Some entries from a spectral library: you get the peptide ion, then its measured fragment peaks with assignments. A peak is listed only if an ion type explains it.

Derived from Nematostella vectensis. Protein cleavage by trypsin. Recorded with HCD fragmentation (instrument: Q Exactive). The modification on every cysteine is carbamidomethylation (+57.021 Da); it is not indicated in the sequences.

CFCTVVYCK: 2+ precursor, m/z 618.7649
120.081 223 imm. F
129.102 583 y1-H2O
130.086 116 y1-NH3
133.043 844 a1
136.076 495 imm. Y
147.113 295 y1
173.128 83 int TV-CO
201.124 94 int TV
280.111 999 a2
296.106 139 int YC-CO
307.143 362 y2
308.106 265 b2
324.101 135 int YC
343.143 63 int CTV-H2O
361.154 61 int CTV
468.137 158 b3
470.206 382 y3
569.277 205 y4
668.342 127 y5
769.390 191 y6
929.426 338 y7
Conf.: firm